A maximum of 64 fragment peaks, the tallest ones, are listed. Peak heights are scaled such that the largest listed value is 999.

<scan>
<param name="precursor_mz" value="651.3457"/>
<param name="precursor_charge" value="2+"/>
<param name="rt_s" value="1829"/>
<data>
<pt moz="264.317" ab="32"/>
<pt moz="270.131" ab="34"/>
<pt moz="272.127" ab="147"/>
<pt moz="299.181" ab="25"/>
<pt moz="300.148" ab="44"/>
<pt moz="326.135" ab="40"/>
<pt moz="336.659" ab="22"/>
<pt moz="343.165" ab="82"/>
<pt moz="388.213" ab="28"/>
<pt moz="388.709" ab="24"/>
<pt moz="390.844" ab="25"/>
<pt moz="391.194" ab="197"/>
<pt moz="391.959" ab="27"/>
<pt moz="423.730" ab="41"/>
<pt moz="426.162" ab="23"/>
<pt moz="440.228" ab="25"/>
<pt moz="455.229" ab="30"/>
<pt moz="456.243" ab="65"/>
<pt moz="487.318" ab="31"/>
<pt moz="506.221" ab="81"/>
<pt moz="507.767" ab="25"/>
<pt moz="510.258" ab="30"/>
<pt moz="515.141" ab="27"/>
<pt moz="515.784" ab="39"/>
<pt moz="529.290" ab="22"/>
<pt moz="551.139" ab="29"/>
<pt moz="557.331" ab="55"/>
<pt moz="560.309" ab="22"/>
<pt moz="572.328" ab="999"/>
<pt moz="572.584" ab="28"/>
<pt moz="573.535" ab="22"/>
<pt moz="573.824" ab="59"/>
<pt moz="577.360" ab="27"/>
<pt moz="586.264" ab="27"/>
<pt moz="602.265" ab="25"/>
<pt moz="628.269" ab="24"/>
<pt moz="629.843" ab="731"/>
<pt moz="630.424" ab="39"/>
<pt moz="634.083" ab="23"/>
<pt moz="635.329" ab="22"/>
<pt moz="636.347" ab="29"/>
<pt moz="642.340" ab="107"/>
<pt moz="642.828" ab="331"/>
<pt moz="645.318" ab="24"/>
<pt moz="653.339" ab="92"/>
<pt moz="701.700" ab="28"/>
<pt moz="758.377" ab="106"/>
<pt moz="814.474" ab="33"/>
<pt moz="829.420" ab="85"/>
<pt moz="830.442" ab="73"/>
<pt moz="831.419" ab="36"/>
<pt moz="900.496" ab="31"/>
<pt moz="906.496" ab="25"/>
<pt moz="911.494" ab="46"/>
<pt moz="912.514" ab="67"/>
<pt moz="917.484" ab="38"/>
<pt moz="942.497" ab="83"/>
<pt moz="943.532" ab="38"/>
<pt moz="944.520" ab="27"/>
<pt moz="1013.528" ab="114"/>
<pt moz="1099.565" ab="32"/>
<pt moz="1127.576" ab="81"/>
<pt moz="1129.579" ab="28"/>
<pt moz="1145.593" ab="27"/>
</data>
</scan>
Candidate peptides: {"(+43.01)-DLALAIRDSER": 0.75}
Labelled peaks:
572.328,y10++
642.828,precursor-NH3++
391.194,y3
272.127,b2
1013.528,y9-NH3
642.340,precursor-H2O++
758.377,y6-NH3
829.420,y7-NH3
942.497,y8-NH3
343.165,b3
506.221,y4
1127.576,b10
456.243,b4
911.494,b8
423.730,y7++
515.784,y9++
388.213,y6++

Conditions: Sample species: Ovis aries. Proteins were digested with trypsin. Measurements were performed with timsTOF Pro as the instrument.